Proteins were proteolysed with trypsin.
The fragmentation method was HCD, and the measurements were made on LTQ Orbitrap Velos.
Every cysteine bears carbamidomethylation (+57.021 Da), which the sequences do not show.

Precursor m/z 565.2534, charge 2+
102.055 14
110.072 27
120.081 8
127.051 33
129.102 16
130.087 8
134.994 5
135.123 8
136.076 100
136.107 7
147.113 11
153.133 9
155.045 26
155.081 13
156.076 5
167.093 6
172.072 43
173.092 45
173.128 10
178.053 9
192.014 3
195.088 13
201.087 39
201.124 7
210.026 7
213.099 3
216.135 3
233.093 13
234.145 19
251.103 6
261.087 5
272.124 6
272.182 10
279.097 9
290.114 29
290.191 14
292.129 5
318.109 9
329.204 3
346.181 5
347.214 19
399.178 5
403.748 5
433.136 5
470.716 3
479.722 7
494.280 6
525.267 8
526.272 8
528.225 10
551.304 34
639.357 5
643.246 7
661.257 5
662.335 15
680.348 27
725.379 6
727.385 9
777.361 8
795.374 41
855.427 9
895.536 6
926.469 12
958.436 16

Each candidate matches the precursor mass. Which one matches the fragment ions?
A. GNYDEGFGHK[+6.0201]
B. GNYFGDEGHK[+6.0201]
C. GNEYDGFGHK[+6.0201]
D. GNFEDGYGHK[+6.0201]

The answer is A, GNYDEGFGHK[+6.0201]. Matched b and y ions per candidate: 10 for A, 7 for B, 8 for C and 6 for D.

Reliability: very strong, 99%
Fragment annotation: 102.06 Imm-E | 110.07 Imm-H | 120.08 Imm-F | 135.12 y1-H2O | 136.08 Imm-Y | 136.11 y1-NH3 | 153.13 y1 | 155.05 b2-NH3 | 167.09 GH-CO internal | 172.07 b2 | 195.09 GH internal | 251.10 YD-CO internal | 272.18 y2-H2O | 279.10 YD internal | 290.19 y2 | 318.11 b3-NH3 | 329.20 y3-H2O | 347.21 y3 | 399.18 GFGH internal | 433.14 b4-NH3 | 470.72 y8-H2O++ | 479.72 y8++ | 494.28 y4 | 528.23 y9-NH3++ | 551.30 y5 | 662.34 y6-H2O | 680.35 y6 | 777.36 y7-H2O | 795.37 y7 | 958.44 y8